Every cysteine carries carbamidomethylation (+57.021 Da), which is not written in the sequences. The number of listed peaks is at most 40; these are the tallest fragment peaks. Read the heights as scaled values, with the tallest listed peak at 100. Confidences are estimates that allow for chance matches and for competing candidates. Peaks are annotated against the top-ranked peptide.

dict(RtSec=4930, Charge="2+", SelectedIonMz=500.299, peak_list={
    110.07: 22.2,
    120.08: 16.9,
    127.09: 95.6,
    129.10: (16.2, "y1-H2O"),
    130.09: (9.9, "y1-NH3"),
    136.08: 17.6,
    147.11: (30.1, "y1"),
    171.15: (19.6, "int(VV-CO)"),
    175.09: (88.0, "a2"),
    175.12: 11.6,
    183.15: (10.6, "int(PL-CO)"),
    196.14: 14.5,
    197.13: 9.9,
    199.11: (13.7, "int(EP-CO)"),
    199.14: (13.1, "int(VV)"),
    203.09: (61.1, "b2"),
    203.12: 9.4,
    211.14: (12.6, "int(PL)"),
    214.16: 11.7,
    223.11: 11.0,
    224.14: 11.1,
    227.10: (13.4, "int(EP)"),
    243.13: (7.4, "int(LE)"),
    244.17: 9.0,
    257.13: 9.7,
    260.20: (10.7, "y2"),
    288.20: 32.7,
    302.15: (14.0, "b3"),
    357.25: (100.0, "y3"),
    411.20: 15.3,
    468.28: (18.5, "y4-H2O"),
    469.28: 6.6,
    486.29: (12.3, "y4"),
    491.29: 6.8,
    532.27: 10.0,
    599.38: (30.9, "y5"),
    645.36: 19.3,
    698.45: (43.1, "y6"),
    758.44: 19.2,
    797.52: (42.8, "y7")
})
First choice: AMVVLEPLK (99%)
Elemental formula: C46H82N10O12S
Theoretical neutral mass: 998.5834 Da
Intensity explained: 61%
Bonds covered: 7 of 8
From protein: Probable glutamine--tRNA ligase (A0A8R2R210)
Residues whose order the peaks leave open: A1-M2

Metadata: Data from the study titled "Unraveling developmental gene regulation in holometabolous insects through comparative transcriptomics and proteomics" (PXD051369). The biological material was derived from Bombyx mori. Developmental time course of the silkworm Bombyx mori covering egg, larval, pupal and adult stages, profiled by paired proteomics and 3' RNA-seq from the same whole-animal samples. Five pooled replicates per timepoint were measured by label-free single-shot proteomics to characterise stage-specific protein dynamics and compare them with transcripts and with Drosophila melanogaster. Digestion of the proteins employed trypsin. Precursors were fragmented using HCD; instrument: Orbitrap Exploris 480.